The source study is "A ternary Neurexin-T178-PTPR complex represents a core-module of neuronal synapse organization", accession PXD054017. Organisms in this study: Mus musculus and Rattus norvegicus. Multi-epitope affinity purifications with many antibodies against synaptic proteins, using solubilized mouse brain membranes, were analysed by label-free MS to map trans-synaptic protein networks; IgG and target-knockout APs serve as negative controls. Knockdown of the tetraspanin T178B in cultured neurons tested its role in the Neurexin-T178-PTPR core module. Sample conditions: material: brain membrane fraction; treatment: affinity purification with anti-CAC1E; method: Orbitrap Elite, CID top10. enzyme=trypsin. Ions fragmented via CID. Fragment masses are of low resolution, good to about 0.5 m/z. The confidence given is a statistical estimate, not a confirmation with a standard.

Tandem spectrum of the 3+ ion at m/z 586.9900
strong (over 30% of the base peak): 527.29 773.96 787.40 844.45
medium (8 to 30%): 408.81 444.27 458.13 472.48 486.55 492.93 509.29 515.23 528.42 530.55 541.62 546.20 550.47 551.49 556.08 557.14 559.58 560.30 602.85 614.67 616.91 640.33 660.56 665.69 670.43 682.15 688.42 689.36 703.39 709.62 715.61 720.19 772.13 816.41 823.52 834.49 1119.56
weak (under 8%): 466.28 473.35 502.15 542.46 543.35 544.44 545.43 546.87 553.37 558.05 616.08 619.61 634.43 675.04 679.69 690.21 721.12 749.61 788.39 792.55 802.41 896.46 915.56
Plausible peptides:
* LVKEGC[+57.0215]EVGFIPSPVK, probability 99%
Modifications: carbamidomethylation on C6 | Chemical formula: C80H131N19O23S | Calculated mass: 1757.9386 Da | Precursor mass error: +5.4 ppm | Explained intensity: 45% | Cleavages seen: 6 of 15 | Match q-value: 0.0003 | Precursor neutral mass: 1757.948 Da
Assigned peaks: 408.81 b7^2 | 458.13 b8^2 | 472.48 y9^2 | 509.29 b5-H2O or y5-H2O | 527.29 y5 or b5 | 560.30 b10^2 | 616.91 y11^2 or b11^2 | 640.33 y6 | 773.96 y14^2 | 787.40 y7 | 816.41 b7 | 823.52 y15^2 | 844.45 y8 | 915.56 b8 | 1119.56 b10